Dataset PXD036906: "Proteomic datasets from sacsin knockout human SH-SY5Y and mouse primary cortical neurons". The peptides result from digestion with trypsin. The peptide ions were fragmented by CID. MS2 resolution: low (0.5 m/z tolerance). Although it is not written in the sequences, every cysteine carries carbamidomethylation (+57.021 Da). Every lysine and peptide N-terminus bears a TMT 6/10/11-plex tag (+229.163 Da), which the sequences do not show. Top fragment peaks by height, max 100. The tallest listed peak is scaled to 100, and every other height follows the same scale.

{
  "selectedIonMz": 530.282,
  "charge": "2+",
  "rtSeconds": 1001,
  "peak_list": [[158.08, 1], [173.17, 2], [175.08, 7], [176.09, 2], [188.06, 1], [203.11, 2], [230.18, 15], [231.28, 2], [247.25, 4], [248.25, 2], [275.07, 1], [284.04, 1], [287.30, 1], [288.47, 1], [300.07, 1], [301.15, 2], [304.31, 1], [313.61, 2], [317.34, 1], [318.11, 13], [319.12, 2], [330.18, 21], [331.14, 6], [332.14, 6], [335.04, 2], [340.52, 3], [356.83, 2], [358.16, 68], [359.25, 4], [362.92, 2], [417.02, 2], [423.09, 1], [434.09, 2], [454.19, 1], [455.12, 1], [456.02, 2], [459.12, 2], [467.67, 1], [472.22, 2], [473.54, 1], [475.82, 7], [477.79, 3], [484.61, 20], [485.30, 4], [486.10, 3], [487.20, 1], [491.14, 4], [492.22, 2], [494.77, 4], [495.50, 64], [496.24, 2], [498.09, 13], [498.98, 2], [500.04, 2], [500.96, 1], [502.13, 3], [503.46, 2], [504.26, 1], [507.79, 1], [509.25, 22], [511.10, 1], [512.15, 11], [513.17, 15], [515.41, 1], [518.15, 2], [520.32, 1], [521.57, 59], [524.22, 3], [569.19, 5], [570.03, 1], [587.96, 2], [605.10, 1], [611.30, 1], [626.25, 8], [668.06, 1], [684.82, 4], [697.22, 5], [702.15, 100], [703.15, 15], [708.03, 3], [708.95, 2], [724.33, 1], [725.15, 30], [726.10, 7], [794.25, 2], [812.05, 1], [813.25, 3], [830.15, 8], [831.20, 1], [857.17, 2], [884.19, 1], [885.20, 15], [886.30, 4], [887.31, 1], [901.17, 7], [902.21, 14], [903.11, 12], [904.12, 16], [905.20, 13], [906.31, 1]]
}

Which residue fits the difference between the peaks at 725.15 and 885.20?
The gap amounts to 160.05; the matching residue is cysteine (C) with carbamidomethylation at residue mass 160.03.

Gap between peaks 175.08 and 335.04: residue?
With a residue mass of 160.03, cysteine (C) with carbamidomethylation matches the gap of 159.96.

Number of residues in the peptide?
The peptide has 7 residues.

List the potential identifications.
{"QPNGVCR": "95%"}

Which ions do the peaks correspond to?
  175.08 y1
  318.11 y2-NH3
  330.18 a1
  335.04 y2
  358.16 b1
  359.25 b1 13C
  491.14 y4
  492.22 y4 13C
  521.57 p-H2O^2+
  569.19 b3
  570.03 b3 13C
  626.25 b4
  702.15 y6
  703.15 y6 13C
  725.15 b5
  726.10 b5 13C
  885.20 b6
  886.30 b6 13C

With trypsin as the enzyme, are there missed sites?
It has none.